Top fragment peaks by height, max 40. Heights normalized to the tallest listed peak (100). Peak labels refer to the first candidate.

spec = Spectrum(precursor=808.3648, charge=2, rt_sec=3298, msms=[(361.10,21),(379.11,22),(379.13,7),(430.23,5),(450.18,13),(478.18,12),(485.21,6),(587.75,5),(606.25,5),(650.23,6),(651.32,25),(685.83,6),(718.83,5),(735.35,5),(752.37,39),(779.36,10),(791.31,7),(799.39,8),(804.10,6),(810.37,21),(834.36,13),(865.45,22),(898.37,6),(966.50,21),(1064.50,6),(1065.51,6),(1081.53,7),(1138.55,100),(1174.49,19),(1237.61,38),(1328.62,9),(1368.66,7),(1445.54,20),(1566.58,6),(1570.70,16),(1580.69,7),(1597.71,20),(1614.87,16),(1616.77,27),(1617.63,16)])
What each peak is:
651.32,y5
752.37,y6
865.45,y7
966.50,y8
1081.53,y9
1138.55,y10
1237.61,y11
1368.66,y12
379.11,b3
478.18,b4
650.23,b6
735.35,y6-NH3
1064.50,y9-NH3
361.10,b3-H2O
450.18,a4
Best candidate: C[Carbamidomethyl]SMVGDTLTTFNNR (0.99)
Chemical formula: C65H106N20O24S2
Monoisotopic mass: 1614.7130 Da
Error: +1.2 ppm
Backbone bonds with an ion: 8 of 13
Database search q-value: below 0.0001

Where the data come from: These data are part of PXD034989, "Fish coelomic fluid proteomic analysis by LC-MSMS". The peptides come from proteins digested with trypsin. Instrument used: timsTOF Pro.